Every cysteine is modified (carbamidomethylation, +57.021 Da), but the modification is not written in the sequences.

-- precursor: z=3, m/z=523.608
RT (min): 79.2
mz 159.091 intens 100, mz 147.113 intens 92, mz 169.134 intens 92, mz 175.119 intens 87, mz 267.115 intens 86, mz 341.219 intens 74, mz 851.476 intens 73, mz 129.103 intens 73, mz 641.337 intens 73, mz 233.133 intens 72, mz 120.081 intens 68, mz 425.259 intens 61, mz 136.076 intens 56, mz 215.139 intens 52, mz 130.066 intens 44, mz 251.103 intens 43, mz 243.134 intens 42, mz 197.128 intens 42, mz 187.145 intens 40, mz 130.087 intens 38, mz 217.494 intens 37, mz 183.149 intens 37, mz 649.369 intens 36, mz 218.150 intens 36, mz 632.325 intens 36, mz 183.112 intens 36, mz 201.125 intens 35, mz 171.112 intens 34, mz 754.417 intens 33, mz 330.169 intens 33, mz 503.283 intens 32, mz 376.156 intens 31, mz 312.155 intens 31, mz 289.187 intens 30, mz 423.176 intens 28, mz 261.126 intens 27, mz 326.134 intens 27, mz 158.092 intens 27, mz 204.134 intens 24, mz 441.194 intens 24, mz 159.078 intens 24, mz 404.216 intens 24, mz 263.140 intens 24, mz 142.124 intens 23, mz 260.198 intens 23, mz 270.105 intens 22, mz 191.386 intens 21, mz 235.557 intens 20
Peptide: M(ox)IDTQLPLTDLHR 99%
Modifications: oxidation on M1; Chemical formula: C67H113N19O22S; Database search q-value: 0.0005; Protein: Adenosine deaminase (add, B4EVZ1); Neutral mass: 1567.802 Da
Matched peaks:
ion	m/z
y1-NH3+	158.092
y1+	175.119
b2-CH4SO+	197.128
a2+	233.133
b2+	261.126
b3-CH4SO+	312.155
int(IDT)	330.169
b3+	376.156
y3+	425.259
y5+	641.337
y6+	754.417
y7+	851.476

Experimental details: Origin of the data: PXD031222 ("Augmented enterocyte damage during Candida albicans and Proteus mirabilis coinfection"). The study covers Candida albicans and Proteus mirabilis HI4320. Recorded for this sample: strain: HI4320; medium: KBM cell culture medium; treatment: none (unconditioned medium); time: 5 h. The proteins had been digested by trypsin. What were the spectra measured on? Q Exactive HF.